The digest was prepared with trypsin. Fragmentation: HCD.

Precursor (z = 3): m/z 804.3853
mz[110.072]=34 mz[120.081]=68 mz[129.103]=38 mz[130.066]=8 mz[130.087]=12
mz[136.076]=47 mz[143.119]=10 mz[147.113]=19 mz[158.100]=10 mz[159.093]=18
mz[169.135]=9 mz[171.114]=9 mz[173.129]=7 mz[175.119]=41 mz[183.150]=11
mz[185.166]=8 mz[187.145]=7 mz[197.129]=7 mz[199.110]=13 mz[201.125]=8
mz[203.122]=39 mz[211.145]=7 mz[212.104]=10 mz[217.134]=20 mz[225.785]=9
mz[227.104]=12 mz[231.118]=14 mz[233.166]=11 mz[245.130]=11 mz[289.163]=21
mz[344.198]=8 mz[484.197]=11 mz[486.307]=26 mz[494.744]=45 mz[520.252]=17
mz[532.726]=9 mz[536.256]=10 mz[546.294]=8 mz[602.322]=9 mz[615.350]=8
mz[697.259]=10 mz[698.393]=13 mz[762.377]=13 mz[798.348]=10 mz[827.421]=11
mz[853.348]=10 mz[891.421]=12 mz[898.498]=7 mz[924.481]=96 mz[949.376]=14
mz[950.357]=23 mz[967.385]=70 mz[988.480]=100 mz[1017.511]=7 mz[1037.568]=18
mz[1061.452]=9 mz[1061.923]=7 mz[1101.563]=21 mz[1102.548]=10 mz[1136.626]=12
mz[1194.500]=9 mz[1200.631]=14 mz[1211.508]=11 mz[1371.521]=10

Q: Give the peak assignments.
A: y1 (175.119); y4 (486.307); y5 (615.350); y6 (762.377); y7 (891.421); y8 (988.480); y8++ (494.744); y9 (1101.563); y10 (1200.631); b4 (536.256); b7 (853.348); b8 (967.385); b10 (1211.508); y8-CH4SO (924.481); y9-CH4SO (1037.568); b8-H2O (949.376); b8-NH3 (950.357); a2 (233.166); internal PT-CO (171.114); internal IP-CO (183.150); internal PT (199.110); internal IP (211.145); internal NP (212.104); internal PF-CO (217.134); internal PE (227.104); internal PF (245.130); internal PFV (344.198); imm(F) (120.081)

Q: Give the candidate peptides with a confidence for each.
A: FLQM(ox)SDDNPFVIPEM(ox)EPTLR (prob. 0.90)

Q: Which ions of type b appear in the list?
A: b4, b7, b8 and b10.

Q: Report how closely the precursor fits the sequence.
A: The calculated m/z is 804.3801, so the error is +6.5 ppm.

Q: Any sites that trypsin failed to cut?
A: None present.